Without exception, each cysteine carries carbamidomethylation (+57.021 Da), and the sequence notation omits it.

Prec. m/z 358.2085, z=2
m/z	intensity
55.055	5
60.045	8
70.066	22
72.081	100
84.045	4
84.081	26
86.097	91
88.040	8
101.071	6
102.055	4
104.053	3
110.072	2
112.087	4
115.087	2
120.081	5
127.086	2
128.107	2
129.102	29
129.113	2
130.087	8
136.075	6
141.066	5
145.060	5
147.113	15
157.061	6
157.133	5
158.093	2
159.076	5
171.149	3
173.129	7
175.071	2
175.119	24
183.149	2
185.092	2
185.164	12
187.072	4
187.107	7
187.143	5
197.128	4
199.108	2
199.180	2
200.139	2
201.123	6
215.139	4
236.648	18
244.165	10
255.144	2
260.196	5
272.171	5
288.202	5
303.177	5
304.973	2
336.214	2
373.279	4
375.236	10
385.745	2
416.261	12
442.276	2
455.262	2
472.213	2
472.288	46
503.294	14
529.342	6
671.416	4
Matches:
* SGVPSIR: strong, 95%
Calculated mass: 714.4024 Da; Precursor mass error: +0.0 ppm; Precursor neutral mass: 714.402 Da
Annotation:
ion	m/z
a1	60.045
immonium P	70.066
immonium V	72.081
immonium L/I	86.097
immonium R-NH3	112.087
immonium R	129.113
b2	145.060
y1-NH3	158.093
internal SI-CO	173.129
y1	175.119
internal PS	185.092
internal VP	197.128
internal SI	201.123
y4^2	236.648
y2	288.202
y3	375.236
y4-NH3	455.262
y4	472.288

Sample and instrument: Sample organism: Dreissena polymorpha. Enzymatic digestion was performed using trypsin. Source instrument: Q Exactive.